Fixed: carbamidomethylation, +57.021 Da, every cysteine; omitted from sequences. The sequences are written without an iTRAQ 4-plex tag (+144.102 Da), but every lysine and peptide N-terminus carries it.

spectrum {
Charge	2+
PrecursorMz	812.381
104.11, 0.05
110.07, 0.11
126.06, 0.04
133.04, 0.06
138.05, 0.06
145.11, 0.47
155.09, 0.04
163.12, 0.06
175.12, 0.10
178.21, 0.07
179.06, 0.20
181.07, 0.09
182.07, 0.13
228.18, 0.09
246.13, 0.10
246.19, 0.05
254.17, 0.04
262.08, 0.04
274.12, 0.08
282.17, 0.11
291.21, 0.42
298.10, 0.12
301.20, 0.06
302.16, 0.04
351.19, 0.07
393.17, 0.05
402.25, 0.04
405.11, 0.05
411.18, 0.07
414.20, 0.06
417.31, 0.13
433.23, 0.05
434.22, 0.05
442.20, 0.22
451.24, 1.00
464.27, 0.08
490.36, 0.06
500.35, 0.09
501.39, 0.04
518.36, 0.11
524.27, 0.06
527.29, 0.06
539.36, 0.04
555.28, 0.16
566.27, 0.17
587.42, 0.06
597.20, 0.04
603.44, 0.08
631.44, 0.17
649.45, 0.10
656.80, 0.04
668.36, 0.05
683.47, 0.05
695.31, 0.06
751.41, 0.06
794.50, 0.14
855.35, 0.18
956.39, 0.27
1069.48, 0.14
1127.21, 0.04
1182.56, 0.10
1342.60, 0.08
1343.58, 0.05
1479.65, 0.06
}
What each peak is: 291.21 = y1+ +K, 451.24 = y2+ +C, 566.27 = y3+ +D, 695.31 = y4+ +E, 855.35 = y5+ +C, 956.39 = y6+ +T, 1069.48 = y7+ +L, 1182.56 = y8+ +L, 1342.60 = y9+ +C, 282.17 = b1+ +H, 442.20 = b2+ +C, 555.28 = b3+ +L, 668.36 = b4+ +L, 433.23 = y2-H2O+, 434.22 = y2-NH3+, 751.41 = b5-H2O+, 254.17 = a1+, 414.20 = a2+, 527.29 = a3+, 246.13 = int(CL-CO), 262.08 = int(TC), 274.12 = int(CL), 405.11 = int(CED), 110.07 = immonium H, 133.04 = immonium C(cam), 145.11 = whole tag
Best hit: HCLLTCEDCK
Assignment confidence: 0.99
Calculated mass: 1622.7459 Da; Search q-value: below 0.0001; Observed mass: 1622.747 Da

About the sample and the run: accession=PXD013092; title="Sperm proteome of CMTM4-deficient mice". Sample organism: Mus musculus. Conditions of this sample: material: sperm; itraq mix: Cmtm4 knockout and wild type. Proteolytic enzyme: trypsin. The measurements were made on Q Exactive.